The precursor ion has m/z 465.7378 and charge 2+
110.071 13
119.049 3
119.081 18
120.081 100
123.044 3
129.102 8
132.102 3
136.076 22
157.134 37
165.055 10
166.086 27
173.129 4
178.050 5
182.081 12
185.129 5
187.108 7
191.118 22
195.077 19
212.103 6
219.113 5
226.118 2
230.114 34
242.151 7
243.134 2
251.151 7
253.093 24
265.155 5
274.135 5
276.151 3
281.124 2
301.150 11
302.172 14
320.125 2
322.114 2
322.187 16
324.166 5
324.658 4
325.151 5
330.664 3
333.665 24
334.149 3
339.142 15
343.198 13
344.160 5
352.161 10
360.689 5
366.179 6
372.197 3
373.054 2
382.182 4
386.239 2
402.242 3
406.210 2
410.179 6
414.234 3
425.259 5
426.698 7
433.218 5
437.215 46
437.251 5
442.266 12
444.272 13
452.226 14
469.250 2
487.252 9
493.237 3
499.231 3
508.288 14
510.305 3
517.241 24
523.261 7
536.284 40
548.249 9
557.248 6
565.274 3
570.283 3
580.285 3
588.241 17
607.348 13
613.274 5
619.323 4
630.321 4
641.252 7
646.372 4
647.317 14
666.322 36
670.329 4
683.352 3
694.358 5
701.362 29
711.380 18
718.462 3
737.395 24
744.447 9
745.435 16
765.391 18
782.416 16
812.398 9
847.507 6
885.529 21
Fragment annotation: 166.086 (y1 +F); 265.155 (y2 +V); 517.241 (y4 +HD); 630.321 (y5 +I); 701.362 (y6 +A); 230.114 (b2 +TQ); 301.150 (b3 +A); 414.234 (b4 +I); 276.151 (b5++ +H); 666.322 (b6 +D); 333.665 (b6++); 765.391 (b7 +V); 499.231 (y4-H2O); 683.352 (y6-H2O); 812.398 (y7-NH3); 406.210 (y7-H2O++); 212.103 (b2-H2O); 324.658 (b6-H2O++); 325.151 (b6-NH3++); 386.239 (a4); 737.395 (a7); 322.187 (internal AIH); 352.161 (internal HDV); 366.179 (internal IHD); 437.215 (internal AIHD); 110.071 (imm. H); 120.081 (imm. F)
Shortlist:
1. TQAIHDVF	confident, 99%
Formula: C42H63N11O13 | Calculated monoisotopic mass: 929.4607 Da | Explained intensity: 42% | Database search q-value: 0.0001 | From protein: Actin-histidine N-methyltransferase (SETD3, Q86TU7) | Precursor neutral mass: 929.461 Da

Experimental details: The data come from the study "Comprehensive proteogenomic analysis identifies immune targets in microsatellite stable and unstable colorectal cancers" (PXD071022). The sample was prepared from Homo sapiens. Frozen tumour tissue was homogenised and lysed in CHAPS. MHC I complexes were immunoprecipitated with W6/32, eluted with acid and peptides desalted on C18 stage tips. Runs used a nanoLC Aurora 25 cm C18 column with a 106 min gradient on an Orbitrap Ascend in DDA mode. Keep in mind that nobody digested this sample with a protease before measuring it. Instrument for these spectra: Orbitrap Ascend.